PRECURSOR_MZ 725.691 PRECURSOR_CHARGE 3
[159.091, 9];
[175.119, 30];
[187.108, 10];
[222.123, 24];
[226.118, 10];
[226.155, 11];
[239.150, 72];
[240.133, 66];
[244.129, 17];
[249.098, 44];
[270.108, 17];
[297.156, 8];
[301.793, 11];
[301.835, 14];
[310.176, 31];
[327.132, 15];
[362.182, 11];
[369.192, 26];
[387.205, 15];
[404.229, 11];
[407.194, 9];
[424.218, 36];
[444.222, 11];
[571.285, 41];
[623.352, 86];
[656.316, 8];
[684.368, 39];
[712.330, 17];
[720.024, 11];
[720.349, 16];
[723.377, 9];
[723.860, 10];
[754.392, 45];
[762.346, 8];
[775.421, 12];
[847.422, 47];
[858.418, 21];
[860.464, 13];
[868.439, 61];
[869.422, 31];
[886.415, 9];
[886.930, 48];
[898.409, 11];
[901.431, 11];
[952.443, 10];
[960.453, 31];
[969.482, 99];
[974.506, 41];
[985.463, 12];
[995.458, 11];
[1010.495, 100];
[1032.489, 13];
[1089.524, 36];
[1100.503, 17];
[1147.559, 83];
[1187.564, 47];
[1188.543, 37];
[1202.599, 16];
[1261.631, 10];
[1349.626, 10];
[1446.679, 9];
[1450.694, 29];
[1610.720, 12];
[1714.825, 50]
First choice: QKFGPGDGQLHYYLFNYK (confidence 0.99)
Modifications: none
Elemental formula: C104H143N25O27
Theoretical neutral mass: 2174.0585 Da
Organism: Sordaria macrospora
Precursor neutral mass: 2174.051 Da
Order taken from the database: Q1-F3, P5-L10, Y17-K18
Explained peaks: y7 (1010.495), y8 (1147.559), b2-H2O (239.150), b2-NH3 (240.133), y14 (1714.825), y6 (847.422), y4 (571.285), y5 (684.368), y3 (424.218), y2 (310.176), b4-H2O 2+ (222.123), internal PGD (270.108), b7-H2O (712.330), b3-NH3 (387.205), internal YY (327.132), b9-NH3 (898.409), b4-NH3 (444.222), precursor-NH3 3+ (720.024), b3 (404.229), y15 2+ (886.415), y3-NH3 (407.194), b12-NH3 2+ (656.316)
Looks chimeric with: VDKPASTM(ox)AASMTNMSTFLR, 3+, precursor 725.68. Ions: y1 (175.119), y5 (623.352), y6 (754.392), y7 (868.439), y8 (969.482)

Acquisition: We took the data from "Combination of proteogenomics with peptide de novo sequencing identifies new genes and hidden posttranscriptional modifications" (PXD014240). The sample originates from Sordaria macrospora. The protein sample was treated with trypsin for digestion.